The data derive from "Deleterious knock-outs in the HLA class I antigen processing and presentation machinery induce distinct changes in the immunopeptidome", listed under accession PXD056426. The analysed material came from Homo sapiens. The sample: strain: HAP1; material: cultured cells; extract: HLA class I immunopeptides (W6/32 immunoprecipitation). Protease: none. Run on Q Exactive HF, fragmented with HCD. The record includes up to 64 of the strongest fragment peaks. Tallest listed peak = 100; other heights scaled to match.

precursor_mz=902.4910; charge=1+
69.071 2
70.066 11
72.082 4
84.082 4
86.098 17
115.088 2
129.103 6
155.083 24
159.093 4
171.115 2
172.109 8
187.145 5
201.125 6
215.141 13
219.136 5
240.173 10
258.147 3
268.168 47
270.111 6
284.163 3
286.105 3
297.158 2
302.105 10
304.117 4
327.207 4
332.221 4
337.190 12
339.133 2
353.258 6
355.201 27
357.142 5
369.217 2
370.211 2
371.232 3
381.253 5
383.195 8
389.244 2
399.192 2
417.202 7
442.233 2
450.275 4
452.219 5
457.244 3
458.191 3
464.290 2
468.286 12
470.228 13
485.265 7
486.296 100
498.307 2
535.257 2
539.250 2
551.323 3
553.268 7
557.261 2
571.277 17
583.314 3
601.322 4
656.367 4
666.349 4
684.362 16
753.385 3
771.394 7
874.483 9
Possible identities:
  ITSDPGLSL | medium
  ITSDPGLLS | very low
More than one sequence is compatible with the scan.
Neutral mass: 901.484 Da
Labelled peaks, assuming the first:
70.066: P immonium
86.098: L/I immonium
155.083: internal PG
171.115: internal GL
187.145: a2
201.125: y2-H2O
215.141: b2
219.136: y2
258.147: internal GLS
268.168: internal PGL
270.111: internal DPG
286.105: internal TSD-H2O
304.117: internal TSD
332.221: y3
355.201: internal PGLS
357.142: internal SDPG
371.232: y4-H2O
383.195: internal DPGL
389.244: y4
399.192: b4-H2O
417.202: b4
468.286: y5-H2O
486.296: y5
553.268: b6-H2O
571.277: b6
583.314: y6-H2O
601.322: y6
656.367: a7
666.349: b7-H2O
684.362: b7
753.385: b8-H2O
771.394: b8